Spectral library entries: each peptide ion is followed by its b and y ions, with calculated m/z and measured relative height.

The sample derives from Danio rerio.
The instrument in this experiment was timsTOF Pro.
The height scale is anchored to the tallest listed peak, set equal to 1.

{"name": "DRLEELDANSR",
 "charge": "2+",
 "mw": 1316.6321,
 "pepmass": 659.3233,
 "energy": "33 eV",
 "peak_list": {"272.135": [0.24, "b2"], "385.219": [0.20, "b3"], "447.231": [1.00, "y4"], "514.262": [0.40, "b4"], "562.258": [0.65, "y5"], "643.305": [0.20, "b5"], "675.342": [0.29, "y6"], "756.389": [0.17, "b6"], "804.385": [0.23, "y7"], "871.416": [0.50, "b7"], "933.427": [0.26, "y8"], "942.453": [0.12, "b8"], "1046.511": [0.15, "y9"], "1056.496": [0.22, "b9"], "1143.528": [0.20, "b10"]}}

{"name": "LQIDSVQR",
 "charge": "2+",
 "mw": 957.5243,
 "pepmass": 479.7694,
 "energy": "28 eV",
 "peak_list": {"242.150": [0.11, "b2"], "303.178": [0.04, "y2"], "355.234": [0.08, "b3"], "402.246": [0.06, "y3"], "470.261": [0.05, "b4"], "489.278": [0.44, "y4"], "604.305": [0.53, "y5"], "656.361": [0.01, "b6"], "717.389": [1.00, "y6"], "845.448": [0.10, "y7"]}}

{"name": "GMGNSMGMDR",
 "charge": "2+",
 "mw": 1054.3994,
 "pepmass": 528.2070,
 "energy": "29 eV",
 "peak_list": {"246.091": [0.19, "b3"], "290.146": [0.11, "y2"], "360.134": [0.11, "b4"], "421.186": [0.52, "y3"], "447.166": [0.04, "b5"], "478.208": [0.95, "y4"], "578.206": [0.05, "b6"], "609.248": [1.00, "y5"], "635.228": [0.04, "b7"], "696.280": [0.38, "y6"], "810.323": [0.05, "y7"], "867.345": [0.55, "y8"]}}

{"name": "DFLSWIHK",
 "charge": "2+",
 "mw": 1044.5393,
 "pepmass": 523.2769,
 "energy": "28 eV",
 "peak_list": {"263.103": [0.70, "b2"], "284.172": [0.30, "y2"], "376.187": [0.07, "b3"], "397.256": [0.92, "y3"], "463.219": [0.60, "b4"], "583.335": [1.00, "y4"], "649.298": [0.25, "b5"], "670.367": [0.81, "y5"], "762.382": [0.07, "b6"], "783.451": [0.53, "y6"], "899.441": [0.07, "b7"]}}

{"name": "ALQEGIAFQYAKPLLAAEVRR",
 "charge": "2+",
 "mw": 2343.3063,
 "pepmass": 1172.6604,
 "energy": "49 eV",
 "peak_list": {"430.288": [0.31, "y3"], "612.335": [0.21, "b6"], "683.372": [0.39, "b7"], "701.405": [0.72, "y6"], "830.441": [0.25, "b8"], "958.499": [0.11, "b9"], "1024.626": [1.00, "y9"], "1152.721": [0.13, "y10"]}}

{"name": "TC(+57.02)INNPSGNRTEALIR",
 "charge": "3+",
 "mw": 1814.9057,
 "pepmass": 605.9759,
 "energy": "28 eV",
 "peak_list": {"262.086": [0.27, "b2"], "375.170": [0.27, "b3"], "401.287": [0.05, "y3"], "429.761": [0.27, "y7 2+"], "472.324": [0.34, "y4"], "486.783": [0.04, "y8 2+"], "489.213": [0.38, "b4"], "515.294": [0.25, "y9 2+"], "558.810": [0.15, "y10 2+"], "601.367": [0.13, "y5"], "603.255": [0.19, "b5"], "607.336": [0.86, "y11 2+"], "608.280": [0.19, "b11 2+"], "664.357": [0.57, "y12 2+"], "702.414": [0.14, "y6"], "721.379": [1.00, "y13 2+"], "764.862": [0.18, "b14 2+"], "777.921": [0.49, "y14 2+"], "821.404": [0.16, "b15 2+"], "857.936": [0.24, "y15 2+"]}}

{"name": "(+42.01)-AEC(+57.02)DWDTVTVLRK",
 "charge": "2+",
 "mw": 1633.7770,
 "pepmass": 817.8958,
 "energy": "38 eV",
 "peak_list": {"243.098": [0.36, "b2"], "303.214": [0.36, "y2"], "403.128": [0.48, "b3"], "416.298": [0.30, "y3"], "515.366": [0.83, "y4"], "518.155": [0.78, "b4"], "616.414": [0.94, "y5"], "704.234": [0.11, "b5"], "715.482": [0.46, "y6"], "816.530": [0.52, "y7"], "819.261": [0.31, "b6"], "920.309": [0.28, "b7"], "931.557": [1.00, "y8"], "1117.636": [0.25, "y9"], "1120.425": [0.13, "b9"], "1232.663": [0.24, "y10"], "1392.694": [0.21, "y11"], "1521.737": [0.07, "y12"]}}

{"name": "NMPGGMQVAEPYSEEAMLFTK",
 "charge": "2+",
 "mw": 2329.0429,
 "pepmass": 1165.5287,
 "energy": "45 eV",
 "peak_list": {"246.091": [0.55, "b2"], "248.160": [0.82, "y2"], "343.143": [0.52, "b3"], "395.229": [0.78, "y3"], "400.165": [0.47, "b4"], "457.186": [1.00, "b5"], "508.313": [0.12, "y4"], "588.227": [0.64, "b6"], "639.353": [0.59, "y5"], "710.391": [0.66, "y6"], "716.285": [0.51, "b7"], "815.354": [0.47, "b8"], "839.433": [0.34, "y7"], "886.391": [0.15, "b9"], "968.476": [0.89, "y8"], "1015.434": [0.49, "b10"], "1055.508": [0.58, "y9"], "1275.550": [0.15, "b12"], "1315.624": [0.36, "y11"], "1614.772": [0.12, "y14"]}}

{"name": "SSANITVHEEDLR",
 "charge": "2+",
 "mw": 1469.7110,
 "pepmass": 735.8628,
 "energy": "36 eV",
 "peak_list": {"246.108": [0.06, "b3"], "288.203": [1.00, "y2"], "360.151": [0.43, "b4"], "403.230": [0.28, "y3"], "473.235": [0.20, "b5"], "532.273": [0.14, "y4"], "574.283": [0.57, "b6"], "661.315": [0.25, "y5"], "673.352": [0.14, "b7"], "798.374": [0.69, "y6"], "810.410": [0.14, "b8"], "897.442": [0.48, "y7"], "939.453": [0.30, "b9"], "998.490": [0.66, "y8"], "1068.496": [0.15, "b10"], "1111.574": [0.11, "y9"], "1183.523": [0.22, "b11"], "1225.617": [0.05, "y10"]}}

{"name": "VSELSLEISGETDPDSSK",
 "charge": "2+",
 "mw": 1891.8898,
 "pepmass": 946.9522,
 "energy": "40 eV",
 "peak_list": {"234.145": [0.79, "y2"], "316.150": [0.39, "b3"], "321.177": [0.61, "y3"], "429.234": [0.46, "b4"], "436.204": [0.80, "y4"], "516.266": [1.00, "b5"], "533.257": [0.64, "y5"], "629.350": [0.66, "b6"], "648.284": [0.64, "y6"], "749.331": [0.41, "y7"], "758.393": [0.86, "b7"], "871.477": [0.66, "b8"], "878.374": [0.84, "y8"], "935.395": [0.36, "y9"], "958.509": [0.55, "b9"], "1015.531": [0.20, "b10"], "1022.427": [0.88, "y10"], "1135.511": [0.71, "y11"], "1144.573": [0.16, "b11"], "1245.621": [0.82, "b12"], "1264.554": [0.64, "y12"], "1377.638": [0.36, "y13"], "1464.670": [0.39, "y14"]}}

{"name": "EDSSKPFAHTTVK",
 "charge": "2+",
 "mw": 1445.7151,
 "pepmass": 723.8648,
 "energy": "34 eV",
 "peak_list": {"246.181": [0.53, "y2"], "448.277": [0.97, "y4"], "547.236": [0.18, "b5"], "585.336": [0.48, "y5"], "656.373": [0.75, "y6"], "791.357": [0.50, "b7"], "803.441": [0.30, "y7"], "862.394": [0.15, "b8"], "900.494": [1.00, "y8"], "999.453": [0.37, "b9"], "1028.589": [0.92, "y9"]}}

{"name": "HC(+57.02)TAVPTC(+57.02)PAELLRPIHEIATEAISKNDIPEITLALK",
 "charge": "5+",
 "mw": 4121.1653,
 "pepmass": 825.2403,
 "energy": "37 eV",
 "peak_list": {"260.197": [0.55, "y2"], "298.097": [1.00, "b2"], "331.234": [0.51, "y3"], "333.655": [0.56, "b6 2+"], "384.179": [0.48, "b7 2+"], "399.145": [0.49, "b3"], "442.776": [0.81, "y8 2+"], "444.318": [0.12, "y4"], "470.182": [0.41, "b4"], "545.366": [0.31, "y5"], "548.239": [0.32, "b10 2+"], "569.250": [0.91, "b5"], "612.760": [0.33, "b11 2+"], "613.853": [0.70, "y11 2+"], "658.450": [0.10, "y6"], "666.303": [0.10, "b6"], "677.901": [0.47, "y12 2+"], "721.417": [0.51, "y13 2+"], "725.844": [0.10, "b13 2+"], "767.350": [0.69, "b7"], "777.959": [0.35, "y14 2+"], "787.492": [0.23, "y7"], "803.895": [0.11, "b14 2+"], "813.477": [0.73, "y15 2+"], "877.999": [0.39, "y16 2+"], "884.545": [0.10, "y8"], "908.964": [0.55, "b16 2+"], "927.381": [0.22, "b8"], "928.522": [0.39, "y17 2+"], "964.041": [0.51, "y18 2+"], "977.493": [0.38, "b17 2+"], "997.629": [0.10, "y9"], "1020.583": [0.12, "y19 2+"], "1042.014": [0.26, "b18 2+"], "1085.104": [0.45, "y20 2+"], "1112.656": [0.23, "y10"], "1153.634": [0.40, "y21 2+"], "1226.699": [0.36, "y11"], "1336.753": [0.50, "y24 2+"]}}

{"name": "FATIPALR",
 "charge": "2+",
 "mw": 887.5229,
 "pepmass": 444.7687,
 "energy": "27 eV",
 "peak_list": {"219.113": [0.04, "b2"], "320.160": [0.15, "b3"], "359.240": [0.06, "y3"], "456.293": [1.00, "y4"], "569.377": [0.08, "y5"], "670.425": [0.70, "y6"], "741.462": [0.09, "y7"]}}